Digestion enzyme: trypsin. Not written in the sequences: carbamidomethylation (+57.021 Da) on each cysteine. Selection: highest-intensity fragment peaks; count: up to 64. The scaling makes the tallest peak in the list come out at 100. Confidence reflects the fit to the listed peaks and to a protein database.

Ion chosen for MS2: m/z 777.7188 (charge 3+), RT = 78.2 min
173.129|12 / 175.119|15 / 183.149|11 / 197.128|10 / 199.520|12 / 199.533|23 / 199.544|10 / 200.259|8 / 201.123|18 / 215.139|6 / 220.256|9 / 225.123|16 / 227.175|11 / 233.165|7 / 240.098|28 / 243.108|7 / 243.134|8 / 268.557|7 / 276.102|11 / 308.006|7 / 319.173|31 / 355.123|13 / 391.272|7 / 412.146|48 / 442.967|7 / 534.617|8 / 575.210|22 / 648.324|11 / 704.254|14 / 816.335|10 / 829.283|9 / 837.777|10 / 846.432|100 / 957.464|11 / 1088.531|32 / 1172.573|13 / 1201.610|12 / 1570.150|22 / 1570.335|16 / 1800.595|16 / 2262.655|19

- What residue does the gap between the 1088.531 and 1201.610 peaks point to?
  Measured gap 113.079 versus residue mass 113.084: a match to leucine or isoleucine (L/I).

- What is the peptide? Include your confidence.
  [Gln->pyro-Glu]-QQDGYEISLLINQPTITDSGR
Estimated probability: 99%

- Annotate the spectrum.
  846.432 y8, 412.146 b4, 1088.531 y10, 319.173 y3, 240.098 b2, 575.210 b5, 201.123 internal-IS, 225.123 internal-EI-H2O, 175.119 y1, 704.254 b6, 355.123 b3, 173.129 internal-IS-CO, 1201.610 y11, 648.324 y6, 957.464 y9-NH3, 227.175 internal-LL, 197.128 internal-TI-H2O, 243.134 internal-EI, 243.108 internal-NQ, 215.139 internal-TI

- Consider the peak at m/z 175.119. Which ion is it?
  The ion at m/z 175.119 is y1, corresponding to the last residue (R), charge 1+.

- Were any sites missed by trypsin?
  Missed sites: 0.

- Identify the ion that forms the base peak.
  What appears at m/z 846.432 is y8, namely the last 8 residues (PTITDSGR), charge 1+.